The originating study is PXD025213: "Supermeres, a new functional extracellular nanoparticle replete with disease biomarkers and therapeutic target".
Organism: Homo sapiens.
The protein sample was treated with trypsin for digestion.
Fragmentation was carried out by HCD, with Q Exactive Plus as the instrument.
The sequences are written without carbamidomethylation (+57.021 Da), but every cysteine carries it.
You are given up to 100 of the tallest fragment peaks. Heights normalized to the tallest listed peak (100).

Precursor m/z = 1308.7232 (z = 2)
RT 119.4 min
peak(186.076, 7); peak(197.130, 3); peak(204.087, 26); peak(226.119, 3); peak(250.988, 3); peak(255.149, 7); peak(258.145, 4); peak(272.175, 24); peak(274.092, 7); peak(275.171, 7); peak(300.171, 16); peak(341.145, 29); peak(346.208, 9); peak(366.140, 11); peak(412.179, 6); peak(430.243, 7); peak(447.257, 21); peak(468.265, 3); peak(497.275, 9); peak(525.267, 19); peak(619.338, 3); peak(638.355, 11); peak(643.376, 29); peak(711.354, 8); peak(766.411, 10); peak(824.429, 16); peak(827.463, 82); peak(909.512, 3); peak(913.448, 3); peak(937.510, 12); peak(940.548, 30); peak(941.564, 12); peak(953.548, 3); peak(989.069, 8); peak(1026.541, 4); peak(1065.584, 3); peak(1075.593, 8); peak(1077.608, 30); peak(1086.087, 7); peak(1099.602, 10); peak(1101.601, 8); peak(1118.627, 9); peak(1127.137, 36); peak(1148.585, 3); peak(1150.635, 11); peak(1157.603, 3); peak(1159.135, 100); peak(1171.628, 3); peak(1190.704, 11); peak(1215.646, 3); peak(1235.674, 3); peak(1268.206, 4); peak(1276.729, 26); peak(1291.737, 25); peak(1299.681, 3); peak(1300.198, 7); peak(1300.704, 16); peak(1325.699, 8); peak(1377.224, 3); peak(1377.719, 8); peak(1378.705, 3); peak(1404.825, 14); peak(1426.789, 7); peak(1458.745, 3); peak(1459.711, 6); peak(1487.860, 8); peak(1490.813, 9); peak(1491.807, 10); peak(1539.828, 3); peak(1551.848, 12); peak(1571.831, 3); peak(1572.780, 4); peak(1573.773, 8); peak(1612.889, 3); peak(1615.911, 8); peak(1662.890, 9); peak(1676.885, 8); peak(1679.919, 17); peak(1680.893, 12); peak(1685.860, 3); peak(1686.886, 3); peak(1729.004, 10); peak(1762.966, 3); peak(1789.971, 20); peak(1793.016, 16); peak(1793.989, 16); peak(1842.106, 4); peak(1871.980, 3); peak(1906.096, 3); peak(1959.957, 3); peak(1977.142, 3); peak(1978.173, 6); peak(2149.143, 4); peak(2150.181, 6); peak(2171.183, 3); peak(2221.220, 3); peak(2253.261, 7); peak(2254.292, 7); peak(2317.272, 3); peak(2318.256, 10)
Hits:
1. WLPAGDALLQM[Oxidation]ITIHLPSPVTAQK: 98%
Modified residues: oxidation on M11 | Elemental formula: C120H194N30O33S | Theoretical neutral mass: 2615.4145 Da | Matched intensity: 69% | Bonds covered: 18 of 23 | From protein: Elongation factor 2 (EEF2, P13639) | Protein positions: 343-366 | Organism: Homo sapiens | Measured neutral mass: 2615.432 Da | Stretches of unproven order: W1-L2, P3-A4, G5-D6, P17-S18, P19-V20
Fragment assignments:
ion	m/z
y2	275.171
y3	346.208
y4	447.257
y6	643.376
y8	827.463
y9	940.548
y10	1077.608
y11	1190.704
y12	1291.737
y13	1404.825
y14	1551.848
y15	1679.919
y16	1793.016
y17	1906.096
y17++	953.548
y18	1977.142
y18++	989.069
y20	2149.143
y22	2317.272
y22++	1159.135
b2	300.171
b4	468.265
b7	711.354
b8	824.429
b9	937.510
b10	1065.584
b12	1325.699
b14	1539.828
b15	1676.885
b16	1789.971
b22++	1171.628
b23++	1235.674
y2-NH3	258.145
y14-CH4SO	1487.860
y15-CH4SO	1615.911
y15-NH3	1662.890
y16-CH4SO	1729.004
y21-H2O++	1101.601
y22-CH4SO	2253.261
y22-CH4SO++	1127.137
y22-NH3++	1150.635
b15-CH4SO	1612.889
a2	272.175
parent-NH3++	1300.198
PV internal	197.130
PAG internal	226.119
PAGD internal	341.145
PVTAQ internal	497.275
PAGDAL internal	525.267
parent-NH3++ isotope	1300.704